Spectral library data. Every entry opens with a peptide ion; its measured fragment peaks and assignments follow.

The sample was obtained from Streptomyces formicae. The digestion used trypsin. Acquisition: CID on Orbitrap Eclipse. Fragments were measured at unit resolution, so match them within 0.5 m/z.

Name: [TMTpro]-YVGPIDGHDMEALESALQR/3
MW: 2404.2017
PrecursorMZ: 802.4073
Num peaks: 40
548.4 19
558.4 20
572.4 19 b8++
572.8 21
574.4 41 y5
624.4 19 b3
629.8 95 b9++
630.4 100
695.3 27 b10++
695.8 35
703.4 47 y6
704.4 22 y6 13C
728.8 26
729.3 27 y13++
759.8 60
760.3 77 b11++
776.3 20
786.9 25
790.8 20
816.5 37 y7
852.5 33
887.5 66 y8
888.5 38 y8 13C
916.4 21
916.9 37 b14++
949.6 60 b6
950.5 34 b6 13C
951.5 19
986.9 21
1006.6 37 b7
1007.6 22 b7 13C
1016.5 45 y9
1017.6 26 y9 13C
1123.4 40
1125.0 22
1126.0 27
1147.6 42 y10
1148.6 33 y10 13C
1262.6 58 y11
1263.5 46 y11 13C
Reliability: 99%

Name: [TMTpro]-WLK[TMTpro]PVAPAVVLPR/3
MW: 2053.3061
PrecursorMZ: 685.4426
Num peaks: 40
491.2 18 b1
504.9 7
518.3 11
518.8 100 b3++
519.4 29
604.4 17 b2
617.0 26 b5++
650.5 9
652.5 45 b6++
667.5 9
726.0 24 y11++
726.5 10
736.4 8 b8++
751.4 24 y7
752.3 7 y7 13C
782.5 18 y12++
783.1 13
786.1 12 b9++
786.5 8
822.6 17 y8
835.4 12
835.9 15 b10++
875.6 8
876.0 11
892.1 11 b11++
892.7 7
912.0 11
913.5 19
947.1 20
947.6 96
948.1 58
948.6 22
949.1 84
949.6 65
950.1 83
950.6 83
951.1 27
963.1 7
1018.7 76 y10
1019.6 29 y10 13C
Reliability: 99%

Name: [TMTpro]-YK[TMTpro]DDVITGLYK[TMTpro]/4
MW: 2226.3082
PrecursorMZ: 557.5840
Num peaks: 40
307.7 12 y2++
448.3 9
450.4 13
451.3 80 y1
452.4 19 y1 13C
472.8 8
473.2 10
483.8 18
484.3 12
495.1 65
500.9 13
507.8 12
508.3 10 b3++
508.7 9
513.4 10
516.3 11
517.4 9
522.5 18
531.6 14
535.8 9
538.7 100
539.4 17
540.0 15
543.8 12
545.4 20
546.0 8
548.3 32
548.9 22
593.1 61
614.4 53 y2
615.4 16
671.9 13 b6++
709.5 8 y3-H2O
710.5 15 y3-NH3
722.5 12 b7++
751.0 65 b8++
751.5 14
807.5 31 b9++
808.0 16
966.5 7
Reliability: 99%